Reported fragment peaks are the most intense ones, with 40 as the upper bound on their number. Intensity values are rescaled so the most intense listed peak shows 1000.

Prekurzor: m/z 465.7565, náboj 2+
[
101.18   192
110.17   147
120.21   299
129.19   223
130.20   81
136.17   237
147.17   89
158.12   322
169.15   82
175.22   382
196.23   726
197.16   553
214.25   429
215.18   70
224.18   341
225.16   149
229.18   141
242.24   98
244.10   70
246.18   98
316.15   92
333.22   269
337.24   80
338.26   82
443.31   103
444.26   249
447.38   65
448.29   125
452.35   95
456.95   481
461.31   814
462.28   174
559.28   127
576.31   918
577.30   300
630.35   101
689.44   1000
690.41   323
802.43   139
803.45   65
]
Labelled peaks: 175.22 y1 | 246.18 y2 | 333.22 y3 | 461.31 y4 | 576.31 y5 | 689.44 y6 | 802.43 y7 | 242.24 b2 | 158.12 y1-NH3 | 229.18 y2-NH3 | 316.15 y3-NH3 | 443.31 y4-H2O | 444.26 y4-NH3 | 559.28 y5-NH3 | 224.18 b2-H2O | 337.24 b3-H2O | 338.26 b3-NH3 | 452.35 b4-H2O | 101.18 a1 | 214.25 a2 | 456.95 precursor-H2O^2+ | 462.28 y4 isotope | 577.30 y5 isotope | 690.41 y6 isotope | 803.45 y7 isotope
Interpretation: QLLDQSAR (0.99)
Mods: none | Chemical formula: C38H67N13O14 | Precursor error: +5.8 ppm | Explained intensity: 71% | From protein: Trichohyalin (Tb07.13M20.220, Q57YC0) | Taxon: Trypanosoma brucei

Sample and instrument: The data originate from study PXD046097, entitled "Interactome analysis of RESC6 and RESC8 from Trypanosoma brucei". Organism: Trypanosoma brucei. Sample conditions: strain: procyclic form 29-13; material: mitochondrial extract; extract: streptavidin pulldown of biotinylated proteins; genotype: RESC8-TurboID, RESC14 RNAi. The protein sample was treated with trypsin for digestion. Tandem mass spectra were obtained on Orbitrap Fusion Lumos by means of HCD fragmentation. Expect fragment mass errors of up to 0.5 m/z.